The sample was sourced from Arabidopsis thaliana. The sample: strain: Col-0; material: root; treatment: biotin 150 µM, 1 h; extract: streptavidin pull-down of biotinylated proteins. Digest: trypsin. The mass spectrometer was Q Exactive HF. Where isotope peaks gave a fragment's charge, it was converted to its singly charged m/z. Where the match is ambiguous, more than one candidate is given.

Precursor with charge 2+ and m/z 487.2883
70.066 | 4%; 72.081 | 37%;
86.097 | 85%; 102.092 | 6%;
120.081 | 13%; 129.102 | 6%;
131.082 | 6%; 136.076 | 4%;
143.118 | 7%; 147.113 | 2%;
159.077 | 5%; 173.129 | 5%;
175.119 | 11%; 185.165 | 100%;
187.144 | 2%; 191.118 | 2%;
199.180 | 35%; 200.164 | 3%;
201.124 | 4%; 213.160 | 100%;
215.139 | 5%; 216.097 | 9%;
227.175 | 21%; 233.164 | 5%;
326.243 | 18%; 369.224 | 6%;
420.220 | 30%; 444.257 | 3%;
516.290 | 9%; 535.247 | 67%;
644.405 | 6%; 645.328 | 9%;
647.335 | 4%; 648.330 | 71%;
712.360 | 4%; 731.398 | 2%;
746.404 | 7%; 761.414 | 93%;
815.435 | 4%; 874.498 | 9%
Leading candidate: VLLLDSTGR
Posterior probability: 99%
Modifications: none; Elemental formula: C42H76N12O14; Theoretical neutral mass: 972.5604 Da; Precursor mass error: +1.7 ppm; Share of listed intensity explained: 84%; Bonds covered: 6 of 8; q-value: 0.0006; Neutral mass: 972.562 Da
Peak identities: {"175.119": "y1", "420.220": "y4", "535.247": "y5", "648.330": "y6", "761.414": "y7", "874.498": "y8", "213.160": "b2", "326.243": "b3", "185.165": "a2", "131.082": "internal TG-28", "159.077": "internal TG", "199.180": "internal LL-28", "227.175": "internal LL", "72.081": "immonium V", "86.097": "immonium L/I"}